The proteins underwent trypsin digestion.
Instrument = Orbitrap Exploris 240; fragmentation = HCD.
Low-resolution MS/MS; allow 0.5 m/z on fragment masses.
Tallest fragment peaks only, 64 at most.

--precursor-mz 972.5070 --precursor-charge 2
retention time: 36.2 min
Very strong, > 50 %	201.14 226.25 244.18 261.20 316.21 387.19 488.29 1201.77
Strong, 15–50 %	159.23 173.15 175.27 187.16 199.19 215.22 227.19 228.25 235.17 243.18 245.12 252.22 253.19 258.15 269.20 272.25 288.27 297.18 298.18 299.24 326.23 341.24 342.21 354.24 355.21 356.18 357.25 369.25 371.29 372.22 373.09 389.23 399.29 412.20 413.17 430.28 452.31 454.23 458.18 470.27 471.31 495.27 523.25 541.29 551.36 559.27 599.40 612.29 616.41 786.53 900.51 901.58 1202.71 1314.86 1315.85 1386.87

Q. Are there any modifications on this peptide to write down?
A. No modification to report.

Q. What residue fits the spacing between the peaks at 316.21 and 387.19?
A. Taking the difference yields 70.98, in agreement with alanine (A), residue mass 71.04.

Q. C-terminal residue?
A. K = lysine.

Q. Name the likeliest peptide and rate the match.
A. AEDAATAISTLNGLQVQNK (confident, 99%)

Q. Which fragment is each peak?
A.
173.15: a(2)
201.14: b(2)
243.18: y(2)-H2O
261.20: y(2)
288.27: a(3)
298.18: b(3)-H2O
316.21: b(3)
369.25: b(4)-H2O
371.29: y(3)-H2O
387.19: b(4)
389.23: y(3)
430.28: a(5)
458.18: b(5)
470.27: y(4)-H2O
488.29: y(4)
541.29: b(6)-H2O
559.27: b(6)
612.29: b(7)-H2O
616.41: y(5)
786.53: y(7)
900.51: y(8)
901.58: y(8) 13C
1201.77: y(11)
1202.71: y(11) 13C
1314.86: y(12)